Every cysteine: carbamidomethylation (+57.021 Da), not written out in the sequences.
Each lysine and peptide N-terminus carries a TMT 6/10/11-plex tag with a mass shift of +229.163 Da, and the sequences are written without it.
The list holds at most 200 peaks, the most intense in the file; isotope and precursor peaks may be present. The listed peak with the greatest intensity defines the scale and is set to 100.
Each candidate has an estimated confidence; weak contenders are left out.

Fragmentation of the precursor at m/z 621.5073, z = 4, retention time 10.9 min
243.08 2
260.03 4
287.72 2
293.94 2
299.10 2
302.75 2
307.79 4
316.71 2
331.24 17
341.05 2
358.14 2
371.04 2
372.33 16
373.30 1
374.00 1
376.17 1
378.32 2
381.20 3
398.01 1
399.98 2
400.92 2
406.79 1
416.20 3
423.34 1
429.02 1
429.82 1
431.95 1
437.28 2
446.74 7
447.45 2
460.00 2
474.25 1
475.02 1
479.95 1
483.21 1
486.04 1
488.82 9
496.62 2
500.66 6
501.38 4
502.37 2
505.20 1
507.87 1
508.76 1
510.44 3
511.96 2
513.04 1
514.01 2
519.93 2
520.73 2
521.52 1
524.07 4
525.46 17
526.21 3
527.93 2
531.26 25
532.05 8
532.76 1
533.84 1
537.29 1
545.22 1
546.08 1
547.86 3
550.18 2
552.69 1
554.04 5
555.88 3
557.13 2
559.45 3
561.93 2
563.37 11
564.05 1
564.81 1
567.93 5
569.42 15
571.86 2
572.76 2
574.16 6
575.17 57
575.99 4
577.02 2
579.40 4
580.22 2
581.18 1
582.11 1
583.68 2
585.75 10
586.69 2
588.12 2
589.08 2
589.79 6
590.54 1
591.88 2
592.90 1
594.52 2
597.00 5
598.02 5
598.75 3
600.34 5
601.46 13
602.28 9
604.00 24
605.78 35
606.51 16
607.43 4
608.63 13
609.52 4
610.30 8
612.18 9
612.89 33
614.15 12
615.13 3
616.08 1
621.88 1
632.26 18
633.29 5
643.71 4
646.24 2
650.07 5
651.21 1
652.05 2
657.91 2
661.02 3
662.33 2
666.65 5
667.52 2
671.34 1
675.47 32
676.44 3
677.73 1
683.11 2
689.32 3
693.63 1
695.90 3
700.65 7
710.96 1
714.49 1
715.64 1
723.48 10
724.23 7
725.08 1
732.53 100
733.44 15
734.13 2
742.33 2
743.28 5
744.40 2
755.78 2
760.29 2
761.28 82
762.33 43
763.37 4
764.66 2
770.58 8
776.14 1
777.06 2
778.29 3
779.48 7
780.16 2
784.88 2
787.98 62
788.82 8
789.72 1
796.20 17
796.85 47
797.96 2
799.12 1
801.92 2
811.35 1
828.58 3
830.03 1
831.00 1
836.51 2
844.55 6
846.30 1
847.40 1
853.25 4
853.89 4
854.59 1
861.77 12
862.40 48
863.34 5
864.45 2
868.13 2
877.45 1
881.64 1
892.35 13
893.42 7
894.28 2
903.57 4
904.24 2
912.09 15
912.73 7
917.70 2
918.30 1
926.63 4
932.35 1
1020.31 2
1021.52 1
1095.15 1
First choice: GEDTEMQNDSFHSDSHM[Oxidation]DR (prob. 99%)
Modifications: oxidation on M17
Molecular formula: C95[13C]4H148N29[15N]O41S2
Calculated mass: 2481.9964 Da
Intensity explained: 37%
Cleavages seen: 8 of 18
Protein's organism: Homo sapiens
Measured neutral mass: 2482.000 Da
Order not fixed by the main ion series: G1-E2, D9-D14, S15-R19
Peaks accounted for: 331.24 y5²⁺, 416.20 b2, 488.82 y12³⁺, 531.26 b3, 575.17 y14³⁺, 614.15 b4-H2O, 615.13 b4-H2O+i, 632.26 b4, 633.29 b4+i, 675.47 y11²⁺, 723.48 y12-H2O²⁺, 732.53 y12²⁺, 761.28 b5, 762.33 b5+i, 796.20 y13²⁺, 861.77 y14²⁺, 892.35 b6, 893.42 b6+i, 912.09 b14²⁺

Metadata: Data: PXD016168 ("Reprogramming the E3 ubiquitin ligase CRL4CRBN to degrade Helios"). Sample: Homo sapiens. Sample conditions: run type: fraction series; strain: Jurkat; material: cells; health: T-cell acute lymphoblastic leukemia cell line; time: 4 hours; tmt channels: vehicle (DMSO) x3, ALV1 1 µM, ALV2 1 µM; fraction: 1. Cleavage enzyme: trypsin. The mass spectrometer used was Orbitrap Fusion Lumos, with CID as the fragmentation method. Fragment m/z values are accurate only to about 0.5.